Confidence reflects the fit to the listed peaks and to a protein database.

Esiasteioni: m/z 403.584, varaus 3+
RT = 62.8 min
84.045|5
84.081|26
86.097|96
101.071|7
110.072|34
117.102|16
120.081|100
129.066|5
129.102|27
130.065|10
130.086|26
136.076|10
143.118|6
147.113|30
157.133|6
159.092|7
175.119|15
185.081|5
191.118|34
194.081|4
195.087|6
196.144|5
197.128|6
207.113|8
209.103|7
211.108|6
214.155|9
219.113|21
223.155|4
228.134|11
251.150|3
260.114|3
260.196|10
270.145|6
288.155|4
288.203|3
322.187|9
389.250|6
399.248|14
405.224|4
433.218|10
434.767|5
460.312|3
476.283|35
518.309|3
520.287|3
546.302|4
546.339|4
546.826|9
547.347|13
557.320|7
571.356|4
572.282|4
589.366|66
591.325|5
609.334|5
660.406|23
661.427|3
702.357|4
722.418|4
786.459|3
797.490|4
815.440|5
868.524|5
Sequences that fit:
#1 VQIAHISSLIK, probability 99%
Mods: none | Protein match: PCI domain-containing protein (LOC127355769, A0A8P4KTY9) | Location: 361-371 | Organism: Dicentrarchus labrax | Observed mass: 1207.730 Da | Order not fixed by the main ion series: V1-Q2, H5-I6, S8-L9
Ion assignments: 86.097 Imm-L/I; 110.072 Imm-H; 147.113 y1; 129.102 y1-H2O; 84.081 Imm-K-NH3; 130.086 y1-NH3; 399.248 y7 2+; 547.347 y5; 228.134 b2; 260.196 y2; 322.187 IAH internal; 546.826 y10-NH3 2+; 101.071 Imm-Q; 211.108 b2-NH3; 270.145 ISS-H2O internal; 868.524 y8; 84.045 Imm-Q-NH3; 434.767 y8 2+; 797.490 y7; 546.339 y10-H2O 2+; 288.155 ISS internal; 460.312 y4
Likely also present: FALSTLR, 2+, precursor 404.24. Ions: 175.119 y1; 219.113 b2; 288.203 y2; 389.250 y3; 476.283 y4; 589.366 y5; 660.406 y6

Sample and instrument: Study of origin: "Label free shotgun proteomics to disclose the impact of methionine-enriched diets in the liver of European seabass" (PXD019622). Taxon: Dicentrarchus labrax. Experimental condition: material: liver; time: 85 days of feeding. Digestion enzyme: trypsin. Mass spectrometer used: Q Exactive.